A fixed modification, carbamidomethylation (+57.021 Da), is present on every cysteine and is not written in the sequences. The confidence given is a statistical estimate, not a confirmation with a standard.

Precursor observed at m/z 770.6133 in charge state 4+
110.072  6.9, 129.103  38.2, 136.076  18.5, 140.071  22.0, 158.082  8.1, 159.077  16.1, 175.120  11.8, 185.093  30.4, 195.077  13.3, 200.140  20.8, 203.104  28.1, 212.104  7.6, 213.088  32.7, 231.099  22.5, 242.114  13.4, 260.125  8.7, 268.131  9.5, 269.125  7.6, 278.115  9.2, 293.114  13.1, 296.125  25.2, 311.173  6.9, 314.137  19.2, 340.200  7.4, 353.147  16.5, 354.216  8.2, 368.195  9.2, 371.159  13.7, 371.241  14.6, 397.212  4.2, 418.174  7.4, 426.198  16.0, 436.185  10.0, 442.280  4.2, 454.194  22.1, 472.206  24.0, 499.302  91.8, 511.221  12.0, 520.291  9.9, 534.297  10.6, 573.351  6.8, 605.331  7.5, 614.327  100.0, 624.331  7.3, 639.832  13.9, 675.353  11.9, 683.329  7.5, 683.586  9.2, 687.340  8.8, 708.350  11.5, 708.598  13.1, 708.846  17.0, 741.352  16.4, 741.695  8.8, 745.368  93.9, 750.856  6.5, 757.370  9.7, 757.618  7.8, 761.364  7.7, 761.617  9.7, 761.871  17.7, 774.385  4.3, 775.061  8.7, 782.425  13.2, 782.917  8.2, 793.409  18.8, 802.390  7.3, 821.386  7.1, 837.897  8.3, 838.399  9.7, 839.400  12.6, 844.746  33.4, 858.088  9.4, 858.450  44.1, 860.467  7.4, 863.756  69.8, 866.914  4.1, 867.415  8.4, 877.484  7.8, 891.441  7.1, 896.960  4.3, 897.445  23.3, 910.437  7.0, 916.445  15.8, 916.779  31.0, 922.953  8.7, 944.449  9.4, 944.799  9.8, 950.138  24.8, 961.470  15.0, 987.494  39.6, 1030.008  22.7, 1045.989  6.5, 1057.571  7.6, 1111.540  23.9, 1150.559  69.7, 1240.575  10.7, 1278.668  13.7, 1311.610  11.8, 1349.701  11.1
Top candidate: ETTGTGPN[Deamidated]VYHENDTIAKYEIMDGAPVR
Probability correct: 0.85
Alternative assignments: ETTGTGPNVYHENDTIAKYEIMDGAPVR via the M+1 peak (0.10)
A deamidated peptide is hard to tell from a heavier isotope of the unmodified one.
Molecular formula: C132H203N35O48S | Monoisotopic mass: 3078.4240 Da | Precursor error: +0.0 ppm | Share of listed intensity explained: 53% | Cleavages seen: 19 of 27 | Organism: Homo sapiens | Measured neutral mass: 3078.424 Da
Peak labels (best match): 110.072 [H immonium], 136.076 [Y immonium], 159.077 [internal TG], 175.120 [y1+], 200.140 [internal AK], 203.104 [a2+], 213.088 [b2-H2O+], 231.099 [b2+], 242.114 [internal TTG-H2O], 260.125 [internal TTG], 293.114 [internal YE], 314.137 [b3-H2O+], 354.216 [y3-NH3+], 371.159 [b4-H2O+], 371.241 [y3+], 442.280 [y4+], 472.206 [b5-H2O+], 499.302 [y5+], 534.297 [internal KYEI], 614.327 [y6+], 639.832 [y11++], 675.353 [y12++], 741.352 [y19+++], 745.368 [y7+], 774.385 [y20+++], 782.425 [y14++], 858.450 [y8+], 896.960 [y16++], 916.779 [y25+++], 961.470 [y17++], 987.494 [y9+], 1030.008 [y18++], 1111.540 [y19++], 1150.559 [y10+], 1278.668 [y11+], 1349.701 [y12+]

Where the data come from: Organism(s): Homo sapiens. Enzymatic digestion was performed using trypsin. MS2 fragmentation method: HCD.